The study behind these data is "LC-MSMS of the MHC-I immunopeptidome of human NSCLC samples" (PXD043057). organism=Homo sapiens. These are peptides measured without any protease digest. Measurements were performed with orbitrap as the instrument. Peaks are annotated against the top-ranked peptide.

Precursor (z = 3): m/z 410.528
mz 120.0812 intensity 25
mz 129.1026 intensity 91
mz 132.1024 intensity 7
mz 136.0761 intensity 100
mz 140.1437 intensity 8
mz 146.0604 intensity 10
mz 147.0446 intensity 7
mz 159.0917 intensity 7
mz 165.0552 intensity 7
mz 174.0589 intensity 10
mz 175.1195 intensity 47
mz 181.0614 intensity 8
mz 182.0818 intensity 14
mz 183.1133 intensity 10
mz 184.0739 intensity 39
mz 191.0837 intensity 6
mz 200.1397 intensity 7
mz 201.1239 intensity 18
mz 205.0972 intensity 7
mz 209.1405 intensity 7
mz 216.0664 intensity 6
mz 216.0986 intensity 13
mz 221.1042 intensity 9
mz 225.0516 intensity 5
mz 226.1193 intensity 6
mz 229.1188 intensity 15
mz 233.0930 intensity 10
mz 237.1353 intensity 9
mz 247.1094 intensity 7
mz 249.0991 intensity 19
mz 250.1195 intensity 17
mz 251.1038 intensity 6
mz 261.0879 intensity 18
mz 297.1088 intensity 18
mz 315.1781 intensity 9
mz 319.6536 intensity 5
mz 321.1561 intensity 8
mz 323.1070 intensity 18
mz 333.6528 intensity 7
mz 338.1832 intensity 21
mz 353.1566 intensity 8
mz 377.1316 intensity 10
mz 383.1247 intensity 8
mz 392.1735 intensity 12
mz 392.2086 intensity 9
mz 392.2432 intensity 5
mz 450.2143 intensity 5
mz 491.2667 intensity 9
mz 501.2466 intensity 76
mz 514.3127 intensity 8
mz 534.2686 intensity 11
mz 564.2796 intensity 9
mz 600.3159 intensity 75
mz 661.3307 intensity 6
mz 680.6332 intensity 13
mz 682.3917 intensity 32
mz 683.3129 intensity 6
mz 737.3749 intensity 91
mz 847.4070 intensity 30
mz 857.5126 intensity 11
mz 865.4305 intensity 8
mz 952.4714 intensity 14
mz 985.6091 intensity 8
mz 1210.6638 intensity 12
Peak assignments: 175.1195 -> y1 +R, 338.1832 -> y2 +Y, 501.2466 -> y3 +Y, 600.3159 -> y4 +V, 737.3749 -> y5 +H, 865.4305 -> y6 +Q, 952.4714 -> y7 +S, 321.1561 -> y2-NH3, 261.0879 -> b2-NH3, 250.1195 -> a2, 209.1405 -> int. HV-CO, 216.0986 -> int. SQ, 233.0930 -> int. YS-H2O, 237.1353 -> int. HV, 251.1038 -> int. YS, 353.1566 -> int. SQH, 136.0761 -> imm(Y)
What it could be:
* NYSQHVYYR, 99%
Modified residues: none; Elemental formula: C56H76N16O16; Theoretical neutral mass: 1228.5625 Da; Intensity explained: 47%; Bonds covered: 7 of 8; Source protein: Zinc finger protein Rlf (RLF, Q13129); Organism: Homo sapiens